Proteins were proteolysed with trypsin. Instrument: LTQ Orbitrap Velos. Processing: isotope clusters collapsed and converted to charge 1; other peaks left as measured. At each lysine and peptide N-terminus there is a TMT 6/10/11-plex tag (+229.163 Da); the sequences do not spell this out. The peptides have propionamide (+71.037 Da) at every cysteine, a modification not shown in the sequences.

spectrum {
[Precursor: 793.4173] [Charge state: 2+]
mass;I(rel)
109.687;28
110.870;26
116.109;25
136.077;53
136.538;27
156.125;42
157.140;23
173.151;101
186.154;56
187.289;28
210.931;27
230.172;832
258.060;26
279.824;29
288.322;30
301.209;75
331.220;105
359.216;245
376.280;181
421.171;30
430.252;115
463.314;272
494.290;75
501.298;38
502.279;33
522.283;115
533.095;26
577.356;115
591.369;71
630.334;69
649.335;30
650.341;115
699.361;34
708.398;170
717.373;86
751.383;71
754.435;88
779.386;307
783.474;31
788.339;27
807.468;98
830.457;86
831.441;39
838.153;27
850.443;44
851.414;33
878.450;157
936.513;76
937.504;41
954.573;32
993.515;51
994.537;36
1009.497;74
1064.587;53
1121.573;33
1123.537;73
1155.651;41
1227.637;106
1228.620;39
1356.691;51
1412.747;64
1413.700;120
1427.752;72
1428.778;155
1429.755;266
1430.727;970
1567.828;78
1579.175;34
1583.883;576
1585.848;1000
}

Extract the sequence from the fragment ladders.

Precursor m/z 793.4173 at 2+ works out to 1584.820 Da neutral mass.

The y series goes from the C-terminus, and its starting value is water plus a proton (19.018):
y1 376.280: +357.262 = K(+229.16)
y2 463.314: +87.034 = S
y3 577.356: +114.042 = N
y4 708.398: +131.042 = M
y5 807.468: +99.070 = V
y6 936.513: +129.045 = E
y8 1227.637: +291.124 = a gap consistent with Q + Y
Mass difference, last y ion to MH+: 358.19 = E with the terminal +229.16

The b series is read from the N-terminus and starts from a proton (1.007):
b1 359.216: +358.209 = E with the terminal +229.16
b2 522.283: +163.067 = Y
b3 650.341: +128.058 = Q
b4 779.386: +129.045 = E
b5 878.450: +99.064 = V
b6 1009.497: +131.047 = M
b7 1123.537: +114.040 = N
From the final b ion to the full peptide (MH+, water subtracted): 444.28 = a gap consistent with K(+229.16) + S

Assigned peptide EYQEVMNSK, theoretical mass 1584.822 Da.

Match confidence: confident, 99%
Peak assignments: 136.077 -> immonium Y | 230.172 -> intact tag | 331.220 -> a1 | 359.216 -> b1 | 376.280 -> y1 | 463.314 -> y2 | 494.290 -> a2 | 522.283 -> b2 | 577.356 -> y3 | 650.341 -> b3 | 708.398 -> y4 | 779.386 -> b4 | 807.468 -> y5 | 878.450 -> b5 | 936.513 -> y6 | 1009.497 -> b6 | 1123.537 -> b7 | 1227.637 -> y8 | 1585.848 -> prec